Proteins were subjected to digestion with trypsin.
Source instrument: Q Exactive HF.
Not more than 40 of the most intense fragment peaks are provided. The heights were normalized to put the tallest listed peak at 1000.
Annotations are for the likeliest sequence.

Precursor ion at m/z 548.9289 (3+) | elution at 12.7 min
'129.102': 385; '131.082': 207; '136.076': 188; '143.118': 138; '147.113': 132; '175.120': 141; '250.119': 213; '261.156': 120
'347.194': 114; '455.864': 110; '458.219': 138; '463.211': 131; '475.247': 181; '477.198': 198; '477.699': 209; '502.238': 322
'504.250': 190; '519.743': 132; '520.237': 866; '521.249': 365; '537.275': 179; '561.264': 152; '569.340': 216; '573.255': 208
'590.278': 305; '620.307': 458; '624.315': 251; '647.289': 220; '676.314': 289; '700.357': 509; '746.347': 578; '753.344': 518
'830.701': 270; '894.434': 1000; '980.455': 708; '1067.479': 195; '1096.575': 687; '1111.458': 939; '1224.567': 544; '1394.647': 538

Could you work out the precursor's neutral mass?
With 1.00728 as the proton mass, (m/z − 1.00728) × 3 = 1643.765 Da.

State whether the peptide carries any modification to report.
The answer is no.

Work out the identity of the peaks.
147.113 [y1], 347.194 [y3], 475.247 [y4], 590.278 [y5], 753.344 [y6], 980.455 [y8], 129.102 [y1-H2O], 458.219 [y4-NH3], 573.255 [y5-NH3], 519.743 [b8-NH3(2+)], 676.314 [b11-H2O(2+)], 250.119 [a2], 520.237 [int. LYDQ], 136.076 [imm. Y]

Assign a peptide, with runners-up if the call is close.
NYLHHNLYDQAEK
Conf.: secure, 99%
Runners-up: nothing close

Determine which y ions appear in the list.
y1, y3, y4, y5, y6 and y8.

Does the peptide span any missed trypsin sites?
None.

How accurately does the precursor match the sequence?
m/z (calc) = 548.9303; error = -2.6 ppm.